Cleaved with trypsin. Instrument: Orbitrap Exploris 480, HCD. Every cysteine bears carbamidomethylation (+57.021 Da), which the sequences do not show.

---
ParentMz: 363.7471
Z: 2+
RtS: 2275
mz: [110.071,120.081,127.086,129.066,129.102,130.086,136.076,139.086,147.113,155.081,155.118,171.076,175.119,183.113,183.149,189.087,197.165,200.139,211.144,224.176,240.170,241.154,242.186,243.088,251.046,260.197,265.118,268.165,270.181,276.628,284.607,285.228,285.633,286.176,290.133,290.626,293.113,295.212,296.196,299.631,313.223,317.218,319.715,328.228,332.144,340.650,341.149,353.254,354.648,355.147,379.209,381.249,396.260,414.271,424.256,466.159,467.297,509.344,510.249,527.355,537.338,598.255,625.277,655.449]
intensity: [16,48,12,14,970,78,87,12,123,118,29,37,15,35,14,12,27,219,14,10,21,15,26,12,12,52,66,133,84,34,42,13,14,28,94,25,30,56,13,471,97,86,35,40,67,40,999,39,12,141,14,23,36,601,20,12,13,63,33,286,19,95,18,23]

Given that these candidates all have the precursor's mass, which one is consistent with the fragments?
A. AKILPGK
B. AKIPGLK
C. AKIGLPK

It's B: AKIPGLK.

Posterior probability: 0.99
Annotated peaks: 129.102 -> y(1)-H2O, 414.271 -> y(4), 527.355 -> y(5), 200.139 -> b(2), 268.165 -> IPG internal, 147.113 -> y(1), 313.223 -> b(3), 317.218 -> y(3), 130.086 -> y(1)-NH3, 295.212 -> b(3)-H2O, 260.197 -> y(2), 328.228 -> y(6)^2, 396.260 -> y(4)-H2O, 183.113 -> b(2)-NH3, 319.715 -> y(6)-NH3^2, 242.186 -> y(2)-H2O, 655.449 -> y(6), 381.249 -> IPGL internal, 285.228 -> a(3), 296.196 -> b(3)-NH3, 467.297 -> b(5)